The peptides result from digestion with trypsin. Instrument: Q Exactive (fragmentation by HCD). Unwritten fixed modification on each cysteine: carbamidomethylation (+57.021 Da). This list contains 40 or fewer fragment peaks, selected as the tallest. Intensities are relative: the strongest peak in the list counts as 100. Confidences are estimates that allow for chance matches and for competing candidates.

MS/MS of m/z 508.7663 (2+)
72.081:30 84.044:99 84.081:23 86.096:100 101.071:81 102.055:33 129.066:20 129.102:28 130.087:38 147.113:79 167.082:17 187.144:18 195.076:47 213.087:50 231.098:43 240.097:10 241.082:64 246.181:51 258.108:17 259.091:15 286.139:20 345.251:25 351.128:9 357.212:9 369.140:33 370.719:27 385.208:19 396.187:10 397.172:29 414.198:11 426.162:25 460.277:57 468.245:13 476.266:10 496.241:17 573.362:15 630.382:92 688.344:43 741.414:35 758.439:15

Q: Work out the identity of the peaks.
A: 72.081 = immonium V, 84.044 = immonium E-H2O, 84.081 = immonium K-NH3, 86.096 = immonium L/I, 101.071 = immonium Q, 102.055 = a1, 129.102 = y1-H2O, 130.087 = y1-NH3, 147.113 = y1, 231.098 = a2, 240.097 = internal-EQ-H2O, 241.082 = b2-H2O, 246.181 = y2, 258.108 = internal-EQ, 259.091 = b2, 286.139 = internal-GLD, 345.251 = y3, 369.140 = b3-H2O, 370.719 = y7-H2O²⁺, 385.208 = internal-GLDV, 414.198 = internal-QGLD, 426.162 = b4-H2O, 460.277 = y4, 573.362 = y5, 630.382 = y6, 741.414 = y7-NH3, 758.439 = y7

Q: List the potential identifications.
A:
  EEQGLDVVK: 99%

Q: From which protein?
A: Glycerophosphodiester phosphodiesterase GDPDL3 (GDPDL3, Q9SZ11, Arabidopsis thaliana), residues 507 to 515; number of other genes with the same peptide: 3.